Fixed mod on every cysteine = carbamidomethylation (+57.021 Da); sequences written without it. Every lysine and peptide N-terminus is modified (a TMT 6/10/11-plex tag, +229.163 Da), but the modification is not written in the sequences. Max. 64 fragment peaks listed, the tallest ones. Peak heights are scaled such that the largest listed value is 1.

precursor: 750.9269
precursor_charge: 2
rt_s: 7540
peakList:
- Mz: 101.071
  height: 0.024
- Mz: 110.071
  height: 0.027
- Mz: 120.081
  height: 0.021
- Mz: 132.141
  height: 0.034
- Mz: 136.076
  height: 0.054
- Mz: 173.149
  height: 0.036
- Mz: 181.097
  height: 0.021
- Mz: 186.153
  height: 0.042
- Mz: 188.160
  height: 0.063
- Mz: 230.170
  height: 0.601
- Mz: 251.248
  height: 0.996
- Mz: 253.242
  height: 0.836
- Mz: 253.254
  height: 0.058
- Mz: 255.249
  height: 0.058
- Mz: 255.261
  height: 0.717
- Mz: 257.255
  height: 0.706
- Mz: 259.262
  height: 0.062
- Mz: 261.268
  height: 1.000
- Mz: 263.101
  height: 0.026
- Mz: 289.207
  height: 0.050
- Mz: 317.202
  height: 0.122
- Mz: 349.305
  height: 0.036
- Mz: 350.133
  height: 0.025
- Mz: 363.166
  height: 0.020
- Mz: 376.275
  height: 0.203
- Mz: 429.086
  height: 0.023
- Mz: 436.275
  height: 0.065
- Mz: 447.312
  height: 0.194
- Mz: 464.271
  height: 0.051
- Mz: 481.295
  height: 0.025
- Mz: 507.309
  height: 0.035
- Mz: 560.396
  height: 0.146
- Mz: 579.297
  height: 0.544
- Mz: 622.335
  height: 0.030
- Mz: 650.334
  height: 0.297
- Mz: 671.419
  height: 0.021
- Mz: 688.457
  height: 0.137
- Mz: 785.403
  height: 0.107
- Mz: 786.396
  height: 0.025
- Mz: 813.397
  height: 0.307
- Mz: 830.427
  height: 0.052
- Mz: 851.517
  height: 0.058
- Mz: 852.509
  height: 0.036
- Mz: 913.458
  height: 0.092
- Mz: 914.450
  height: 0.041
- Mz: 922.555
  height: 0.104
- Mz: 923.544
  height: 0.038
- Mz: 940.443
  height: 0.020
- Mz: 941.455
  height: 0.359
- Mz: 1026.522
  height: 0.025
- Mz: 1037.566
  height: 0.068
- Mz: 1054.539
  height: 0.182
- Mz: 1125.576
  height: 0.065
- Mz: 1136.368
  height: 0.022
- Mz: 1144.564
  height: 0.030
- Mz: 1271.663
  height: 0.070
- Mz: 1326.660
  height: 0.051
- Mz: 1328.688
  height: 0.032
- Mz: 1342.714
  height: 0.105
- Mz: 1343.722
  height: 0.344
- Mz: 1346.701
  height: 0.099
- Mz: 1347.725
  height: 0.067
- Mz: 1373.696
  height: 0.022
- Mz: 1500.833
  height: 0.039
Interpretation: SFDAYQLAK - 0.99
Modifications: only the fixed ones
Calculated monoisotopic mass: 1499.8390 Da
Precursor mass error: +0.2 ppm
Order not fixed by the main ion series: none
Matched peaks: 101.071 [imm(Q)]; 120.081 [imm(F)]; 136.076 [imm(Y)]; 230.170 [whole tag]; 289.207 [a1]; 317.202 [b1]; 350.133 [internal-DAY]; 363.166 [internal-AYQ]; 376.275 [y1]; 436.275 [a2]; 447.312 [y2]; 464.271 [b2]; 560.396 [y3]; 579.297 [b3]; 622.335 [a4]; 650.334 [b4]; 688.457 [y4]; 785.403 [a5]; 813.397 [b5]; 851.517 [y5]; 913.458 [a6]; 922.555 [y6]; 941.455 [b6]; 1054.539 [b7]; 1125.576 [b8]

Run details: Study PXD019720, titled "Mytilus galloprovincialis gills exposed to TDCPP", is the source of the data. The biological source of the sample is Mytilus galloprovincialis. The sample: run type: fraction series; material: gills; mixed conditions: control, solvent control (acetone) and TDCPP 10 µg/L at 7 and 28 days; extract: high pH reversed-phase peptide fraction; fraction: fraction 6. Enzyme used for proteolysis: trypsin. The peptides were measured on LTQ Orbitrap Elite.